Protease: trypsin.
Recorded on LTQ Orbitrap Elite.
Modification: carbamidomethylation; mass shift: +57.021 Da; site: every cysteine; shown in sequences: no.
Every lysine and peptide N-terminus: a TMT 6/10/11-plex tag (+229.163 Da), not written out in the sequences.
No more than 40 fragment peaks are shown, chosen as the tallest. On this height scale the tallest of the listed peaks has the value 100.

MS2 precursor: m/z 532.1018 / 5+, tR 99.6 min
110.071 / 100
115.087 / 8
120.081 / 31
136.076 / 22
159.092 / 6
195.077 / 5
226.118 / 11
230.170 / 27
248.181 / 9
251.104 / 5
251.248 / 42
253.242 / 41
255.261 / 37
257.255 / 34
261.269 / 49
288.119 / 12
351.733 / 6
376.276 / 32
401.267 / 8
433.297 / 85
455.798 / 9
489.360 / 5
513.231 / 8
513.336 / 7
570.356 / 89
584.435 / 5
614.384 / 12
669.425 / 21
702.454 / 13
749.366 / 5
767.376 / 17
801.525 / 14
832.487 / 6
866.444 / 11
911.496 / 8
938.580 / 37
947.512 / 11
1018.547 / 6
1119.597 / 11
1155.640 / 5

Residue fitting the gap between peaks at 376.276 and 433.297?
A gap of 57.021 fits glycine (G), residue mass 57.021.

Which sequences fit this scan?
KDVHIFNPQTADYVHGK
Chance of being right: 99%

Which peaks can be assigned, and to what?
y1: 376.28
y2: 433.30
y3: 570.36
y4: 669.43
y5: 832.49
y6: 947.51
y7: 1018.55
y8: 1119.60
b2: 702.45
b2^2+: 351.73
b3: 801.53
b3^2+: 401.27
b4: 938.58
int PQ: 226.12
int TAD: 288.12
int PQTAD: 513.23
immonium H: 110.07
immonium F: 120.08
immonium Y: 136.08
intact tag: 230.17

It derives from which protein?
Vacuolar protein sorting-associated protein 13A/C (MGAL_10B034658, A0A8B6GVV3), residues 298 to 314.

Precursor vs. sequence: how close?
With a calculated m/z of 532.1021, the error comes to -0.6 ppm.